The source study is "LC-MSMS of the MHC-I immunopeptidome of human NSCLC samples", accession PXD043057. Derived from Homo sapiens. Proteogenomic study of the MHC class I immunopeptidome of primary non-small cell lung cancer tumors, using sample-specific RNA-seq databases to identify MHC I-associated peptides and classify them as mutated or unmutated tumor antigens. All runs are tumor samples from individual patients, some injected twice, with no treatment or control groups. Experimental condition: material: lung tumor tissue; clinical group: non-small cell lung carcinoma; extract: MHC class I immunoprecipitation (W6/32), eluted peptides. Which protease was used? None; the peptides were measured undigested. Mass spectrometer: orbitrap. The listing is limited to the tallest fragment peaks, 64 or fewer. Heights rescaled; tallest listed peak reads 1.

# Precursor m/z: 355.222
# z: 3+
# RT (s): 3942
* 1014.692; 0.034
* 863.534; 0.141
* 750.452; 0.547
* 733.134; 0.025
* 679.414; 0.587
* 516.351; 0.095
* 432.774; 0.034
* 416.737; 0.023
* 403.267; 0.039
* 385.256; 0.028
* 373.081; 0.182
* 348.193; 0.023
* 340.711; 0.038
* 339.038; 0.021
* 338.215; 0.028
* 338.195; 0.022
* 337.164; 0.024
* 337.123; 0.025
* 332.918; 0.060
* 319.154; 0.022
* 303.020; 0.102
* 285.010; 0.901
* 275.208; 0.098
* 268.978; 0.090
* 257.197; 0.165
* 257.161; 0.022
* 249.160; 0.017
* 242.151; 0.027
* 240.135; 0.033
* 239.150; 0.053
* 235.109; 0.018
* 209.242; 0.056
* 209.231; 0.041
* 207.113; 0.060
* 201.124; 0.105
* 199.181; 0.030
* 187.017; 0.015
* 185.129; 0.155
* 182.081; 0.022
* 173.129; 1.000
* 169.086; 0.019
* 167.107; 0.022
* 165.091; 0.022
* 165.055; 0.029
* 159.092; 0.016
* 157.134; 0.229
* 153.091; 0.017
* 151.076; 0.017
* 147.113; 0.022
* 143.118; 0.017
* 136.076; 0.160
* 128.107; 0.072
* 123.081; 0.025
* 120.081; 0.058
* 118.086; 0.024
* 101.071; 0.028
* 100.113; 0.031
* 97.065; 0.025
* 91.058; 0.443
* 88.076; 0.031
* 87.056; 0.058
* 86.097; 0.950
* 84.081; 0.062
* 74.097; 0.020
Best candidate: SIIAYLQKK
ID confidence: 0.99
Also possible: -
Molecular formula: C50H86N12O13; Share of listed intensity explained: 62%; From protein: Coatomer subunit alpha (COPA, P53621); Protein positions: 624-632; Protein's organism: Homo sapiens; Stretches of unproven order: S1-I2
Peaks accounted for: 147.11 y1 +K, 275.21 y2 +K, 403.27 y3 +Q, 516.35 y4 +L, 679.41 y5 +Y, 750.45 y6 +A, 863.53 y7 +I, 201.12 b2 +SI, 257.20 y2-H2O, 385.26 y3-H2O, 173.13 a2, 157.13 internal IA-CO, 185.13 internal IA, 207.11 internal AY-CO, 235.11 internal AY, 242.15 internal LQ, 257.16 internal QK, 348.19 internal IAY, 84.08 imm. K-NH3, 86.10 imm. L/I, 101.07 imm. Q, 136.08 imm. Y